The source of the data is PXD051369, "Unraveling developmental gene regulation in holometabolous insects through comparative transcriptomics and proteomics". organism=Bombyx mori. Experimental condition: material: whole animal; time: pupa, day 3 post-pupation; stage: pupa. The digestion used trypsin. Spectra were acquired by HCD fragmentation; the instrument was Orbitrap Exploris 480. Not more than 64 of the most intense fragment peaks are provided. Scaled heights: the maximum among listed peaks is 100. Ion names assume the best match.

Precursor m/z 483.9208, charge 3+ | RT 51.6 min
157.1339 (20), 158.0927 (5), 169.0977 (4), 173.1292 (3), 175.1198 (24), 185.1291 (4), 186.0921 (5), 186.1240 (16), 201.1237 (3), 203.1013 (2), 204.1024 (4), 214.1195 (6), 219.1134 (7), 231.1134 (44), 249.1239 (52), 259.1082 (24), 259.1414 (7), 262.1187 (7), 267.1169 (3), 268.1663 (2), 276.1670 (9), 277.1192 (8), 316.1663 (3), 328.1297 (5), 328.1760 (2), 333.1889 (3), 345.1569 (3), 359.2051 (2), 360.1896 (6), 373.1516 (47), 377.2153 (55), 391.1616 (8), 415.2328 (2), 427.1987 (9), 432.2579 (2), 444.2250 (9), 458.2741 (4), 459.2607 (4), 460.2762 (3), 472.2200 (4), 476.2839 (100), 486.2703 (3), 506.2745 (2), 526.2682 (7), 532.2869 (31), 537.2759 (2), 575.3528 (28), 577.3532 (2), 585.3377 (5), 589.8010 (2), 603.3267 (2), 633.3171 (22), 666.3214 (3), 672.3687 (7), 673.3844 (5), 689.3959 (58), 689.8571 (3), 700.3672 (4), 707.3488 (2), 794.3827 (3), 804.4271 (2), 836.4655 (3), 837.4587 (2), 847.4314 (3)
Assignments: 175.12 = y1 +R | 537.28 = y4 +NTF | 666.32 = y5 +E | 794.38 = y6 +Q | 532.29 = y8^2 +LR | 589.80 = y9^2 +D | 633.32 = y10^2 +S | 689.86 = y11^2 +L | 185.13 = b2 +AL | 158.09 = y1-17 | 157.13 = a2
Top hit: ALSDLRQENTFR
Posterior probability: 0.95
Chemical formula: C61H100N20O21
Monoisotopic mass: 1448.7372 Da
Error: +2.3 ppm
Backbone bonds with an ion: 8 of 11
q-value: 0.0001
Protein match: alpha-glucosidase (BmMal1, H9J0L9)
Taxon: Bombyx mori